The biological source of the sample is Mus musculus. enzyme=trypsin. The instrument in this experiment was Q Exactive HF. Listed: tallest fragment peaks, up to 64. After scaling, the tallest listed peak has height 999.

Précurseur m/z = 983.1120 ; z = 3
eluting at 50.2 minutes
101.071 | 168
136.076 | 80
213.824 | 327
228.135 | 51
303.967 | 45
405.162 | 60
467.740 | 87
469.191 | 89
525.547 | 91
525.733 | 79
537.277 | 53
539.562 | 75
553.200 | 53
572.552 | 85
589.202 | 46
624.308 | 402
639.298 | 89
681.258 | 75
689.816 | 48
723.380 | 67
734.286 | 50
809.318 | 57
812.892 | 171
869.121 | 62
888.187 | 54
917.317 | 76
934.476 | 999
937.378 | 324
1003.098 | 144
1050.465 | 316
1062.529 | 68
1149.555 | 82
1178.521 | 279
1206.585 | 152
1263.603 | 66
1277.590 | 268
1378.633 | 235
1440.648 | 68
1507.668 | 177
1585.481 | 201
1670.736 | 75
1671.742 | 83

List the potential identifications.
DHANDQQQIQVYEN(+0.98)GGSQPNVSSQFR 98%

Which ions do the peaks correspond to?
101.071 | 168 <immonium Q>
136.076 | 80 <immonium Y>
213.824 | 327 <?>
228.135 | 51 <int QV>
303.967 | 45 <?>
405.162 | 60 <b7^2+>
467.740 | 87 <y8^2+>
469.191 | 89 <b8^2+>
525.547 | 91 <?>
525.733 | 79 <b9^2+>
537.277 | 53 <y4>
539.562 | 75 <?>
553.200 | 53 <b5>
572.552 | 85 <?>
589.202 | 46 <?>
624.308 | 402 <y5>
639.298 | 89 <b11^2+>
681.258 | 75 <b6>
689.816 | 48 <y13^2+>
723.380 | 67 <y6>
734.286 | 50 <?>
809.318 | 57 <b7>
812.892 | 171 <?>
869.121 | 62 <?>
888.187 | 54 <?>
917.317 | 76 <?>
934.476 | 999 <y8>
937.378 | 324 <b8>
1003.098 | 144 <?>
1050.465 | 316 <b9>
1062.529 | 68 <y9>
1149.555 | 82 <y10>
1178.521 | 279 <b10>
1206.585 | 152 <y11>
1263.603 | 66 <y12>
1277.590 | 268 <b11>
1378.633 | 235 <y13>
1440.648 | 68 <b12>
1507.668 | 177 <y14>
1585.481 | 201 <?>
1670.736 | 75 <y15>
1671.742 | 83 <y15 M+1>

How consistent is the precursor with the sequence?
m/z calculated: 983.1116. Resulting error: +0.4 ppm.